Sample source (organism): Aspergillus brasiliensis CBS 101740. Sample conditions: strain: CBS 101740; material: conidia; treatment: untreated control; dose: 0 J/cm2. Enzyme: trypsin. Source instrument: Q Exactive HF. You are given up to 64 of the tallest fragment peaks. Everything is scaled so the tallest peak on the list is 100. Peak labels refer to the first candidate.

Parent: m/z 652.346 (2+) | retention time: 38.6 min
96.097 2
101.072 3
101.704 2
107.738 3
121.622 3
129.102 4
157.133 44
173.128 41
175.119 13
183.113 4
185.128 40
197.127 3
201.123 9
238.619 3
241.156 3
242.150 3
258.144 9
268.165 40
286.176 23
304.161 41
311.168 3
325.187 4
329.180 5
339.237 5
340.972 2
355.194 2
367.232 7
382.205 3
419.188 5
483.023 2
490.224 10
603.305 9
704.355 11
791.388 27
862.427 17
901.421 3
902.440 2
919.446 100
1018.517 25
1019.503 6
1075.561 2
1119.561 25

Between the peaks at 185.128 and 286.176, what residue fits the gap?
Peak-to-peak difference 101.048; matches threonine (T), residue mass 101.048.

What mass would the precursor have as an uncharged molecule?
1302.677 Da, from (m/z − 1.00728) × 2.

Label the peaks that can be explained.
y9: 919.446
a2: 157.133
internal TV-CO: 173.128
y2: 304.161
b3-H2O: 268.165
b2: 185.128
y7: 791.388
y10: 1018.517
y11: 1119.561
b3: 286.176
y8: 862.427
y1: 175.119
y6: 704.355
y4: 490.224
internal TVG: 258.144
y5: 603.305
internal TV: 201.123
b4-H2O: 367.232
internal TVGA: 329.180
y3: 419.188
internal TV-H2O: 183.113

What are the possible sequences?
  AITVGASTLADER (0.99)

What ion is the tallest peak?
At m/z 919.446: y9, corresponding to the last 9 residues (GASTLADER), charge 1+.

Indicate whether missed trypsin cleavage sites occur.
There are none.

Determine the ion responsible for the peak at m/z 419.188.
Ion: y3. m/z: 419.188. Corresponds to the last 3 residues (DER), charge 1+.

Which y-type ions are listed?
y1, y2, y3, y4, y5, y6, y7, y8, y9, y10 and y11.